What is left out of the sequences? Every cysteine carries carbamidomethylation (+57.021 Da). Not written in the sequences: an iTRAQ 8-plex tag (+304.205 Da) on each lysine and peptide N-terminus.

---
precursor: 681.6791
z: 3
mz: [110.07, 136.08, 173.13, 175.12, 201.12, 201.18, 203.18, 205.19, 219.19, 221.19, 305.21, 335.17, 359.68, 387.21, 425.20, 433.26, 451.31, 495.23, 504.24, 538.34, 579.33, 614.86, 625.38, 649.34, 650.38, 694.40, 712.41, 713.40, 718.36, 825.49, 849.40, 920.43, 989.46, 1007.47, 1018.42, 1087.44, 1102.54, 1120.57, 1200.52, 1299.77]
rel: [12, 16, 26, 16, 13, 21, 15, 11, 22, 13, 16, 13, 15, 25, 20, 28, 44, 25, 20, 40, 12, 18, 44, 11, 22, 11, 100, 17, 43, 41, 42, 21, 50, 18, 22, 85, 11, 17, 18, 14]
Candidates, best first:
- QSES[Phospho]MASILSSSK, probability 0.90
- QS[Phospho]ESMASILSSSK, probability 0.10
The fragments leave the site open.
Modified residues: phosphorylation on S4
Molecular formula: C68[13C]14H144N21[15N]2O32PS
Calculated mass: 2042.0216 Da
Neutral mass: 2042.015 Da
Residues whose order the peaks leave open: S2-E3, S4-A6, S7-I8
Assignments, assuming the first: 173.13 internal SI-28 | 201.12 internal SI | 305.21 cleaved tag | 433.26 b1 | 451.31 y1 | 538.34 y2 | 625.38 y3 | 649.34 b3 | 694.40 y4-18 | 712.41 y4 | 713.40 y4 isotope | 718.36 b4-98 | 825.49 y5 | 849.40 b5-98 | 920.43 b6-98 | 1007.47 b7-98 | 1018.42 b6 | 1087.44 b7-18 | 1120.57 b8-98 | 1200.52 b8-18

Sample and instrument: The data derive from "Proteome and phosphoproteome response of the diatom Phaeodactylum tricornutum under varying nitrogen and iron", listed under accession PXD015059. Sample species: Phaeodactylum tricornutum. Experimental condition: material: cells; fraction: fraction 2. The peptides were measured on LTQ Orbitrap Velos.